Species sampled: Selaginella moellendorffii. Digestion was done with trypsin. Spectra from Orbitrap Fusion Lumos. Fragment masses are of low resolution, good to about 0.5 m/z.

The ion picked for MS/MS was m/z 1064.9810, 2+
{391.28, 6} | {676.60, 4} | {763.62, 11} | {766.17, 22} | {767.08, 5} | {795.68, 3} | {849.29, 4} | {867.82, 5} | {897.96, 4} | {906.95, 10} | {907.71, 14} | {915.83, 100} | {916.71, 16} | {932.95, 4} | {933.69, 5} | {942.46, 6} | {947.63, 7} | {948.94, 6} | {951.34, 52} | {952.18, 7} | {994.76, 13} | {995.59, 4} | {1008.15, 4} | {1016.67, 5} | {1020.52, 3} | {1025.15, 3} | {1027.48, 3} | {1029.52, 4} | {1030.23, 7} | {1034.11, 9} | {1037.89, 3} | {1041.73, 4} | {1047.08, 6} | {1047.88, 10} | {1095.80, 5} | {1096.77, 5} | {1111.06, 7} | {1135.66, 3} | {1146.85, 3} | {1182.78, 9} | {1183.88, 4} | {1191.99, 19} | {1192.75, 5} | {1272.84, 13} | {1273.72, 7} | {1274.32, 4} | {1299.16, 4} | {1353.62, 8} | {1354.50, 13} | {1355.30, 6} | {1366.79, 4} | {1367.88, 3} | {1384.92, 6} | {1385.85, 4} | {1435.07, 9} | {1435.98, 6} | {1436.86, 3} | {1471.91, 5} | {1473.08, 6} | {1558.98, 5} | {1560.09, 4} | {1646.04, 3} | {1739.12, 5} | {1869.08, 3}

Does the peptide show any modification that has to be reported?
Negative.

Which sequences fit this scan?
1. VEAPSSSSSDSTSGSSTAIESR (high)

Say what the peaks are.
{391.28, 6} [y3] | {676.60, 4} [y6] | {763.62, 11} [y7] | {766.17, 22} [?] | {767.08, 5} [?] | {795.68, 3} [?] | {849.29, 4} [?] | {867.82, 5} [?] | {897.96, 4} [?] | {906.95, 10} [?] | {907.71, 14} [y9] | {915.83, 100} [y19++] | {916.71, 16} [?] | {932.95, 4} [?] | {933.69, 5} [?] | {942.46, 6} [?] | {947.63, 7} [b10] | {948.94, 6} [?] | {951.34, 52} [y20++] | {952.18, 7} [?] | {994.76, 13} [y10] | {995.59, 4} [y10 isotope] | {1008.15, 4} [?] | {1016.67, 5} [b11-H2O] | {1020.52, 3} [?] | {1025.15, 3} [?] | {1027.48, 3} [?] | {1029.52, 4} [?] | {1030.23, 7} [?] | {1034.11, 9} [?] | {1037.89, 3} [?] | {1041.73, 4} [?] | {1047.08, 6} [?] | {1047.88, 10} [?] | {1095.80, 5} [y11] | {1096.77, 5} [?] | {1111.06, 7} [?] | {1135.66, 3} [b12] | {1146.85, 3} [?] | {1182.78, 9} [y12] | {1183.88, 4} [y12 isotope] | {1191.99, 19} [?] | {1192.75, 5} [?] | {1272.84, 13} [?] | {1273.72, 7} [?] | {1274.32, 4} [?] | {1299.16, 4} [?] | {1353.62, 8} [?] | {1354.50, 13} [?] | {1355.30, 6} [?] | {1366.79, 4} [?] | {1367.88, 3} [?] | {1384.92, 6} [y14] | {1385.85, 4} [y14 isotope] | {1435.07, 9} [?] | {1435.98, 6} [?] | {1436.86, 3} [?] | {1471.91, 5} [y15] | {1473.08, 6} [y15 isotope] | {1558.98, 5} [y16] | {1560.09, 4} [y16 isotope] | {1646.04, 3} [y17] | {1739.12, 5} [b19] | {1869.08, 3} [?]

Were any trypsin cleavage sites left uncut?
No.